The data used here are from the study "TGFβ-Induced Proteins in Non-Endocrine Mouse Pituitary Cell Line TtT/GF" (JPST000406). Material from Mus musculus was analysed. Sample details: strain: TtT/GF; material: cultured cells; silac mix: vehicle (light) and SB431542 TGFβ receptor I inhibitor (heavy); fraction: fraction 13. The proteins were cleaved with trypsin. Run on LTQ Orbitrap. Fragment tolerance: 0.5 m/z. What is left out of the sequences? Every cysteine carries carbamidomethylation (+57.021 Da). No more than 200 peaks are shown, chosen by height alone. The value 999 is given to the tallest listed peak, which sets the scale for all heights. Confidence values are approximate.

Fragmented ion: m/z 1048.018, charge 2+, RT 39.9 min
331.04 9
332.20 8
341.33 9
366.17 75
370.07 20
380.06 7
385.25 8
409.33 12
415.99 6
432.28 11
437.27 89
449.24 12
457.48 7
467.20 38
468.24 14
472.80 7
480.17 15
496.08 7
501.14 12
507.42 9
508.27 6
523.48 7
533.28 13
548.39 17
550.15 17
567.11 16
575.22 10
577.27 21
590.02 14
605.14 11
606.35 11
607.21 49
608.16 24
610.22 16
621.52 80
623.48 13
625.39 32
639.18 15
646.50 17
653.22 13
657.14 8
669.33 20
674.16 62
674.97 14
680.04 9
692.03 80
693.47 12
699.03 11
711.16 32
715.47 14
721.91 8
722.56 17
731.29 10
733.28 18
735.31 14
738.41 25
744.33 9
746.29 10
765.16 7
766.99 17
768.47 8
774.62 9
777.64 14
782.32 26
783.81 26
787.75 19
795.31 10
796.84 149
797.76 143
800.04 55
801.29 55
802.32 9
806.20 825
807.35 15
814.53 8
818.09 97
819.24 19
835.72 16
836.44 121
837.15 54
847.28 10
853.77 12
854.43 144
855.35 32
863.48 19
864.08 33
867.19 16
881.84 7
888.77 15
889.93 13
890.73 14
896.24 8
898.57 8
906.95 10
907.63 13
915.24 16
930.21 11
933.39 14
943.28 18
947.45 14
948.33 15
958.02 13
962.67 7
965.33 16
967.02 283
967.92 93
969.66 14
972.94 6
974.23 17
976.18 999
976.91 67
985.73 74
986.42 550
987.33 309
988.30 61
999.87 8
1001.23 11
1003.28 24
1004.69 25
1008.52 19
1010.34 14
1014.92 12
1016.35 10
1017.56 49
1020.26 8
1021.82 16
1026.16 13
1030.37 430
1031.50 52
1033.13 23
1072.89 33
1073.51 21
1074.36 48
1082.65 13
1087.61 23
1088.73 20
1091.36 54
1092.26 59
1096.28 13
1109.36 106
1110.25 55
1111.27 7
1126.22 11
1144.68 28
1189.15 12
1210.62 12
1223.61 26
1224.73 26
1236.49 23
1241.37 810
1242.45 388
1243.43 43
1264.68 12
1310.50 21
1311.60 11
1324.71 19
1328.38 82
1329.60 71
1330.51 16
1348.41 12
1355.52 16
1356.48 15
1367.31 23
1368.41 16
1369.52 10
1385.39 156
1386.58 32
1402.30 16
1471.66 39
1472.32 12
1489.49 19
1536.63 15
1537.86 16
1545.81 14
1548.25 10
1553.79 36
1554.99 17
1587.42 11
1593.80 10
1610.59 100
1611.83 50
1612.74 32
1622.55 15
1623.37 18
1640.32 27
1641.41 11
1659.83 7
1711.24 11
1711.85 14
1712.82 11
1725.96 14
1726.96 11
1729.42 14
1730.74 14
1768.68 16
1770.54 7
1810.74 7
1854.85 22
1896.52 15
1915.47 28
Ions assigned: 366.17 y3 +GQR[Label:13C(6)], 437.27 y4 +A, 607.21 y6 +GI, 986.42 y10, 1087.61 y11 +T, 1144.68 y12 +G, 1241.37 y13 +P, 621.52 y13²⁺, 1328.38 y14 +S, 1385.39 y15 +G, 1553.79 y17 +PA, 1610.59 y18 +G, 806.20 y18²⁺, 976.18 y22²⁺, 1109.36 b14, 1223.61 y13-H2O, 1310.50 y14-H2O, 796.84 y18-H2O²⁺, 967.02 y22-H2O²⁺, 467.20 b6-H2O, 836.44 b11-H2O, 1091.36 b14-H2O, 1471.66 b18-NH3, 854.43 b11 or y19-H2O²⁺, 468.24 b6-H2O 13C, 608.16 y6 13C, 987.33 y10 13C, 1110.25 b14 13C, 1242.45 y13 13C, 1311.60 y14-H2O 13C, 1386.58 y15 13C, 1554.99 y17 13C
Call: GSPGADGPAGSPGTPGPQGIAGQR[Label:13C(6)], 99%
Mods: a heavy SILAC label on R24
Formula: C80[13C]6H137N29O32
Calculated monoisotopic mass: 2094.0186 Da
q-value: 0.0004
From protein: Collagen alpha-1(I) chain (Col1a1, P11087)
Protein positions: 924-947
Protein's organism: Mus musculus
Precursor neutral mass: 2094.021 Da
Order not shown by the fragments: G1-S2, P3-D6, P8-A9, P15-Q18, G19-I20, G22-R24